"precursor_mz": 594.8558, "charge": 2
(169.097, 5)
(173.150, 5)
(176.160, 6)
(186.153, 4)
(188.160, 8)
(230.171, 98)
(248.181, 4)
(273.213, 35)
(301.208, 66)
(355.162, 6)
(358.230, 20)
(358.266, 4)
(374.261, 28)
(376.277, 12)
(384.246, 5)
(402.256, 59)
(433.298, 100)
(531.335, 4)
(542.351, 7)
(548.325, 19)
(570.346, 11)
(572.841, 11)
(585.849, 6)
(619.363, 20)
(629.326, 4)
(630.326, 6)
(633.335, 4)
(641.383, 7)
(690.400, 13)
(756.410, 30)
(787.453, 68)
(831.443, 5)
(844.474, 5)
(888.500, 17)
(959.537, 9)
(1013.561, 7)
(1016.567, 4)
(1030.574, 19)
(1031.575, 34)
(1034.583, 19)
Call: [TMT6plex]-ATPAADGK[TMT6plex]
Estimated confidence: 99%
Modifications: a TMT 6/10/11-plex tag on the N-terminus and a TMT 6/10/11-plex tag on K8; Theoretical neutral mass: 1187.6916 Da; Mass error: +4.6 ppm; Share of listed intensity explained: 77%; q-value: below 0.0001; Source protein: Cell cycle exit and neuronal differentiation protein 1 (Cend1, Q9JKC6); Protein positions: 26-33; Taxon: Mus musculus; Observed mass: 1187.697 Da; Residues whose order the peaks leave open: none
Explained peaks:
(169.097, 5) [internal-PA]
(173.150, 5) [unassigned]
(176.160, 6) [unassigned]
(186.153, 4) [unassigned]
(188.160, 8) [unassigned]
(230.171, 98) [cleaved tag]
(248.181, 4) [unassigned]
(273.213, 35) [a1+]
(301.208, 66) [b1+]
(355.162, 6) [internal-PAAD]
(358.230, 20) [unassigned]
(358.266, 4) [y1-H2O+]
(374.261, 28) [a2+]
(376.277, 12) [y1+]
(384.246, 5) [b2-H2O+]
(402.256, 59) [b2+]
(433.298, 100) [y2+]
(531.335, 4) [unassigned]
(542.351, 7) [a4+]
(548.325, 19) [y3+]
(570.346, 11) [b4+]
(572.841, 11) [unassigned]
(585.849, 6) [precursor-H2O++]
(619.363, 20) [y4+]
(629.326, 4) [unassigned]
(630.326, 6) [unassigned]
(633.335, 4) [unassigned]
(641.383, 7) [b5+]
(690.400, 13) [y5+]
(756.410, 30) [b6+]
(787.453, 68) [y6+]
(831.443, 5) [unassigned]
(844.474, 5) [unassigned]
(888.500, 17) [y7+]
(959.537, 9) [unassigned]
(1013.561, 7) [unassigned]
(1016.567, 4) [unassigned]
(1030.574, 19) [unassigned]
(1031.575, 34) [unassigned]
(1034.583, 19) [unassigned]

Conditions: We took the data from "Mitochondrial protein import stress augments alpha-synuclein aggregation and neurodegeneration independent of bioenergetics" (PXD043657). Sample species: Mus musculus. The sample: material: spinal cord, Triton X-100 insoluble fraction; extract: 0.5% Triton X-100 insoluble fraction. Digestion: trypsin. Acquired on Orbitrap Fusion Lumos.